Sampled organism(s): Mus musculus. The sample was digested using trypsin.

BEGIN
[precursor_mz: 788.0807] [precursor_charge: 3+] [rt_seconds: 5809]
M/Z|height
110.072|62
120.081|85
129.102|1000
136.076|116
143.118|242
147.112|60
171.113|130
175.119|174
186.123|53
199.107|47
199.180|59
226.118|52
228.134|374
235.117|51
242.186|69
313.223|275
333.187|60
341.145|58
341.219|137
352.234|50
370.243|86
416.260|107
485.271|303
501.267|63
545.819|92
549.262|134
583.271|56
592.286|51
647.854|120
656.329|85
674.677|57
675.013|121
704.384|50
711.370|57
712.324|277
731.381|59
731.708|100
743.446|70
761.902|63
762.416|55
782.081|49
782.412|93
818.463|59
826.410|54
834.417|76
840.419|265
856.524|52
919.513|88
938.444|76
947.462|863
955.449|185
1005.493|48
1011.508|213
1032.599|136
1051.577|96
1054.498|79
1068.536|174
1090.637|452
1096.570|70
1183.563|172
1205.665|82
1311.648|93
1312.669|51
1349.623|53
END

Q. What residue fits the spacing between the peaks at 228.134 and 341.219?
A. A difference of 113.085 is observed; it matches leucine or isoleucine (L/I), residue mass 113.084.

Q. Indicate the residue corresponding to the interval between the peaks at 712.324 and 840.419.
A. The gap is 128.095, which matches lysine (K), residue mass 128.095.

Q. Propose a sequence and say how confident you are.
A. {"GLGLKPENLEKDLDKYSESAR": 0.99}

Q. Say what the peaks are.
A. 175.119 is y1; 333.187 is y3; 549.262 is y5; 712.324 is y6; 840.419 is y7; 955.449 is y8; 1068.536 is y9; 1183.563 is y10; 592.286 is y10++; 1311.648 is y11; 656.329 is y11++; 834.417 is y14++; 947.462 is y16++; 1011.508 is y17++; 1096.570 is y19++; 731.381 is y19+++; 171.113 is b2; 228.134 is b3; 341.219 is b4; 1051.577 is b10; 647.854 is b12++; 761.902 is b14++; 583.271 is y10-H2O++; 143.118 is a2; 313.223 is a4; 782.081 is prec-H2O+++; 782.412 is prec-NH3+++; 242.186 is internal-LK; 341.145 is internal-PEN; 485.271 is internal-NLEK; 711.370 is internal-PENLEK; 136.076 is immonium Y